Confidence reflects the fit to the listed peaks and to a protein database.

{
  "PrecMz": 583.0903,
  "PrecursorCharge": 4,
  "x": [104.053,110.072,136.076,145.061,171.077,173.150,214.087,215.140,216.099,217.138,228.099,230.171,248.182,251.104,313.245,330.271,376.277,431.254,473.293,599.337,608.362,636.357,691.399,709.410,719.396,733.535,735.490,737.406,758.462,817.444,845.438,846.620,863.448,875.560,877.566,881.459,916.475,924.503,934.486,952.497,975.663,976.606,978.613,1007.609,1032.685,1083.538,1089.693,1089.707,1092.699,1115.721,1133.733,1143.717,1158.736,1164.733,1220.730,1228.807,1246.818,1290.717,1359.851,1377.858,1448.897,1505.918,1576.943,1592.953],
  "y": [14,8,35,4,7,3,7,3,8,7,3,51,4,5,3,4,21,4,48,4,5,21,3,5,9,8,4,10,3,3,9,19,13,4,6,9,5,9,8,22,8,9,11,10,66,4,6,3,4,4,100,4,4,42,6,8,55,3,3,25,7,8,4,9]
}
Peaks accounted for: 376.277 is y1, 733.535 is y2, 846.620 is y3, 975.663 is y4, 1032.685 is y5, 1133.733 is y6, 1246.818 is y7, 1377.858 is y8, 1448.897 is y9, 1505.918 is y10, 1592.953 is y11, 473.293 is b2, 636.357 is b3, 737.406 is b4, 881.459 is b6, 952.497 is b7, 1083.538 is b8, 1115.721 is y6-H2O, 1228.807 is y7-H2O, 1359.851 is y8-H2O, 719.396 is b4-H2O, 863.448 is b6-H2O, 934.486 is b7-H2O, 330.271 is a1, 608.362 is a3, 709.410 is a4, 924.503 is a7, 145.061 is int SG, 215.140 is int LT, 216.099 is int SGA, 104.053 is immonium M, 136.076 is immonium Y, 230.171 is tag ion
Call: (+229.16)-KDYTSGAMLTGELK(+229.16)K(+229.16)
Certainty: 85%
Other candidates: K(+229.16)DYTSGAMLTGELK(+229.16)K(+229.16) - 15%
Calculated mass: 2328.3332 Da
Source protein: Tryptophan--tRNA ligase, cytoplasmic (WARS1, P23381)
Residues: 418-432
Species: Homo sapiens
Residues the ladder does not order: K1-D2

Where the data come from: The sample under study is from Homo sapiens. The sample: strain: iPSC line with NKX2-1 GFP and SFTPC tdTomato reporters; material: iPSC-derived alveolar epithelial type 2 cells; genotype: doxycycline-inducible KRAS G12D in AAVS1; extract: whole proteome; tmt mix: doxycycline vs vehicle. Proteins were subjected to digestion with trypsin. The mass spectrometer was Q Exactive HF-X. Where isotope peaks gave a fragment's charge, it was converted to its singly charged m/z.